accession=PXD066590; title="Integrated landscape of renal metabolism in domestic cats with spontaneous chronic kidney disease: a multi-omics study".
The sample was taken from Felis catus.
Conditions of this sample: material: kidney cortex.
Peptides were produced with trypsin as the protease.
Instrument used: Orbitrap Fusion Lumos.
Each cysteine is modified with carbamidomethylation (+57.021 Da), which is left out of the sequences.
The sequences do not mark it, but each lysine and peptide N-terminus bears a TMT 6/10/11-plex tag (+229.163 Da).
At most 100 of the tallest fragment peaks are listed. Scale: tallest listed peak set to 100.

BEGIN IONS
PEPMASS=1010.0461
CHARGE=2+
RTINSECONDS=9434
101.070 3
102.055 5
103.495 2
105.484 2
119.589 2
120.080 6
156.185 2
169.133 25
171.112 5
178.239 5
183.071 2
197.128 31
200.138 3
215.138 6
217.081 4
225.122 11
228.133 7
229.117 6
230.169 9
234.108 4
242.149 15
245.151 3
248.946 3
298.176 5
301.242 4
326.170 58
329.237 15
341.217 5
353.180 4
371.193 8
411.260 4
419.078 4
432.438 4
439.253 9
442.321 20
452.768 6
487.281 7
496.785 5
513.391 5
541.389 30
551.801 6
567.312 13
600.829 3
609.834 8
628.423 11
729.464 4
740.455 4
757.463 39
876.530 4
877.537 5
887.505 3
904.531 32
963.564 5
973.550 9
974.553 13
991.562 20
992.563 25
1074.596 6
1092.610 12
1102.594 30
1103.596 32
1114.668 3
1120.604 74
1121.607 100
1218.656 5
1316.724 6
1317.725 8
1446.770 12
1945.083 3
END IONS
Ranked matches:
- VLVSEFSEPVELQVAGS	0.99
Formula: C88[13C]4H148N19[15N]O30
Calculated monoisotopic mass: 2018.0775 Da
Precursor error: +0.1 ppm
Bond coverage: 10 of 16
Protein match: Ig-like domain-containing protein (A1BG, A0ABI8APP3)
Position in protein: 487-503
Organism: Felis catus
Order taken from the database: P9-V10, E11-V14, A15-S17
Assigned peaks: b8 iso1 (1121.607) | b8 (1120.604) | int(EPV) (326.170) | b5 (757.463) | b6 (904.531) | b8-H2O iso1 (1103.596) | b8-H2O (1102.594) | b3 (541.389) | b2 (442.321) | b7 (991.562) | b1 (329.237) | int(PVELQ) (567.312) | a8 (1092.610) | b4 (628.423) | whole tag (230.169) | b7-H2O (973.550) | int(PVEL) (439.253) | b10 iso1 (1317.725) | int(ELQ) (371.193) | int(VAG) (228.133) | b10 (1316.724) | imm. F (120.080) | imm. E (102.055) | a3 (513.391) | a7 (963.564) | int(LQV) (341.217) | a5 (729.464) | int(ELQ-H2O) (353.180) | a6 (876.530) | y3 (234.108) | a1 (301.242) | imm. Q (101.070)